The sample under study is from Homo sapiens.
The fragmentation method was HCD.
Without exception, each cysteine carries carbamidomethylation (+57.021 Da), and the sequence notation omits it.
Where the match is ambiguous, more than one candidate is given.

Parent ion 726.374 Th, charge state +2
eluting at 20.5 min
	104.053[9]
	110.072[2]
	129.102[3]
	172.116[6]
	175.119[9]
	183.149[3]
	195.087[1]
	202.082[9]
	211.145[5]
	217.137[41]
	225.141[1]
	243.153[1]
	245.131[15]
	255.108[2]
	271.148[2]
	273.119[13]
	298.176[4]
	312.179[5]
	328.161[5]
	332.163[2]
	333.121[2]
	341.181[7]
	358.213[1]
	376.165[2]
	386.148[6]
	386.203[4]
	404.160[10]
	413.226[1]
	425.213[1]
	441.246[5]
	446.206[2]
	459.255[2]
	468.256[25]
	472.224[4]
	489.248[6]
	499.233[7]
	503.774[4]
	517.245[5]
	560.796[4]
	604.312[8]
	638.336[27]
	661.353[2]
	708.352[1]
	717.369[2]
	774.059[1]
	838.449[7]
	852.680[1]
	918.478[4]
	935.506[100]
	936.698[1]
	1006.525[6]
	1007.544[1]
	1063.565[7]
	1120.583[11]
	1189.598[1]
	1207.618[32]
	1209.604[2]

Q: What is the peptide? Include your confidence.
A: MLSGGAPLSPQTHR (0.99)

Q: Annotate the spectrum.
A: 104.053 -> imm(M) | 110.072 -> imm(H) | 175.119 -> y1+ | 183.149 -> int. PL-CO | 202.082 -> int. SGG | 211.145 -> int. PL | 217.137 -> a2+ | 245.131 -> b2+ | 273.119 -> int. SGGA | 298.176 -> int. PLS | 312.179 -> y2+ | 332.163 -> b3+ | 413.226 -> y3+ | 446.206 -> b5+ | 459.255 -> y8-H2O++ | 468.256 -> y8++ | 489.248 -> a6+ | 499.233 -> b6-H2O+ | 503.774 -> y9++ | 517.245 -> b6+ | 560.796 -> y11++ | 604.312 -> y12++ | 638.336 -> y5+ | 717.369 -> precursor-H2O++ | 838.449 -> y7+ | 918.478 -> y8-NH3+ | 935.506 -> y8+ | 1063.565 -> y10+ | 1120.583 -> y11+ | 1189.598 -> y12-H2O+ | 1207.618 -> y12+

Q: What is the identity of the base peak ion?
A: The peak at m/z 935.506 is assigned to y8+, which represents the last 8 residues (PLSPQTHR), charge 1+.

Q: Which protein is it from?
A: Long-chain-fatty-acid--CoA ligase 4 (ACSL4, O60488), residues 439 to 452.

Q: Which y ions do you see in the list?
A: y1, y2, y3, y5, y7, y8, y9, y10, y11 and y12.